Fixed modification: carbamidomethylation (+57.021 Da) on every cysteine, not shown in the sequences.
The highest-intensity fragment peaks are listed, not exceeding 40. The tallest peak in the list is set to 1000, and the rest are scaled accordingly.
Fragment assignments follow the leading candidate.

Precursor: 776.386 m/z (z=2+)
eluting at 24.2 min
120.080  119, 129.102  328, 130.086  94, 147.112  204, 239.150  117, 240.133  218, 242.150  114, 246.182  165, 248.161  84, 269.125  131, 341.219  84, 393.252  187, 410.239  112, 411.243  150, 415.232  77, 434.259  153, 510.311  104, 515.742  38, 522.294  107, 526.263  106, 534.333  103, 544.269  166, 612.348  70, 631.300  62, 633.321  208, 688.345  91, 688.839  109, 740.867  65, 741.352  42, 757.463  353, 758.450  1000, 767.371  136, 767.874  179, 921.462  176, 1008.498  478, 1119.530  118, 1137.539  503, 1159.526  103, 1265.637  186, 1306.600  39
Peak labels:
147.112	y1+ +K
246.182	y2+ +V
393.252	y3+ +F
522.294	y4+ +E
921.462	y8+
1008.498	y9+ +S
1137.539	y10+ +E
1265.637	y11+ +K
633.321	y11++
740.867	y13++ +SQ
415.232	b4+
544.269	b5+ +E
631.300	b6+ +S
515.742	b10++
1159.526	b11+ +E
1306.600	b12+ +F
129.102	y1-H2O+
130.086	y1-NH3+
1119.530	y10-H2O+
688.345	y12-H2O++
688.839	y12-NH3++
269.125	b3-H2O+
526.263	b5-H2O+
767.371	prec-H2O++
767.874	prec-NH3++
120.080	Imm-F
Leading candidate: ASQKESGENVEFVK
Confidence: 99%
Also possible: none found
Mods: none

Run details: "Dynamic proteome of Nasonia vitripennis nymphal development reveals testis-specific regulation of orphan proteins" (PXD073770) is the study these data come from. The sample was taken from Nasonia vitripennis. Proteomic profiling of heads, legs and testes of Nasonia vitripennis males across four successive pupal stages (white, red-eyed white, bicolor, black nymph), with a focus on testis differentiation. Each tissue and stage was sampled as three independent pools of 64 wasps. The proteins had been digested by trypsin. The measurements were made on Q Exactive HF.